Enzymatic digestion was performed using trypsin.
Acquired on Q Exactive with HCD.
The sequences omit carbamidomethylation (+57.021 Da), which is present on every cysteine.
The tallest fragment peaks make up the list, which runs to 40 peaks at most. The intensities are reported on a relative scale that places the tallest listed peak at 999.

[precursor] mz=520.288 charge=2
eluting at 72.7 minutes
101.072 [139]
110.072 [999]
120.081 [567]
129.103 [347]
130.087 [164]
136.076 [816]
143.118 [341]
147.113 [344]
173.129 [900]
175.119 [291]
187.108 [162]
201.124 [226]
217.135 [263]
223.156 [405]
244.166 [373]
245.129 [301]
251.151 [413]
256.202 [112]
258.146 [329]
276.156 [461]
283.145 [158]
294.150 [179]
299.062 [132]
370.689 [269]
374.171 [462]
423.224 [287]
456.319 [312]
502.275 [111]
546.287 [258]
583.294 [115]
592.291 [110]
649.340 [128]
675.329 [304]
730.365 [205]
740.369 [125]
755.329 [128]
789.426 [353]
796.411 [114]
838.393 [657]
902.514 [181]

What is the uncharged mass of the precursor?
In daltons, 1038.561, from (m/z − 1.00728) × 2.

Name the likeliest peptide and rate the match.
{"HLLNGNFPK": "99%"}

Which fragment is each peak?
imm. H 110.072; imm. F 120.081; b2 251.151; a2 223.156; y2 244.166; y7 789.426; y1-H2O 129.103; y1 147.113; y8 902.514; y1-NH3 130.087; b6 649.340; b7 796.411